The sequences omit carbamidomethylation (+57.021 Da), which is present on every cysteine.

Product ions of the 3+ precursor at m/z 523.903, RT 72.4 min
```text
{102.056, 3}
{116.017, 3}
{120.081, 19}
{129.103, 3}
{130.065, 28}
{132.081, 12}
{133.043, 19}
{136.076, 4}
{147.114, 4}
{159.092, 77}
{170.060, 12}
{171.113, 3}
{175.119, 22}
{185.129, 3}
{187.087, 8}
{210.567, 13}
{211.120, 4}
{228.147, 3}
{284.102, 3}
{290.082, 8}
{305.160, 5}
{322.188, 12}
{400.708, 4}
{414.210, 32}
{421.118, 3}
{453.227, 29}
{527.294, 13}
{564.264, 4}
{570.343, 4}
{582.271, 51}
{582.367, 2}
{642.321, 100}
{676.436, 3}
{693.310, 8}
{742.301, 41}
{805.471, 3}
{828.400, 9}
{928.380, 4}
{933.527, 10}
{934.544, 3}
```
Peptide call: ARADLDWCEMFR (confidence 0.99)
Modifications: only the fixed ones | Theoretical neutral mass: 1568.6864 Da | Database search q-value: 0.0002 | Observed mass: 1568.687 Da | Residues the ladder does not order: A1-R2, A3-D4
Fragment ions:
| m/z | ion |
|---|---|
| 102.056 | imm. E |
| 120.081 | imm. F |
| 133.043 | imm. C(cam) |
| 159.092 | imm. W |
| 175.119 | y1 |
| 211.120 | b2-NH3 |
| 228.147 | b2 |
| 290.082 | internal CE |
| 305.160 | y2-NH3 |
| 322.188 | y2 |
| 414.210 | b4 |
| 421.118 | internal CEM |
| 453.227 | y3 |
| 527.294 | b5 |
| 564.264 | y4-H2O |
| 582.271 | y4 |
| 642.321 | b6 |
| 742.301 | y5 |
| 828.400 | b7 |
| 928.380 | y6 |

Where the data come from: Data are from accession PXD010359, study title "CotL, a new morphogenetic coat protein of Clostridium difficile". Taxon: Clostridioides difficile 630. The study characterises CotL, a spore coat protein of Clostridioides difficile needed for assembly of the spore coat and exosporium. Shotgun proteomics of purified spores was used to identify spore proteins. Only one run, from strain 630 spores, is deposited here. Recorded for this sample: strain: 630; material: spores; extract: total spore proteins, urea 8 M. Cleavage enzyme: trypsin. Fragmentation: HCD; instrument: Q Exactive HF.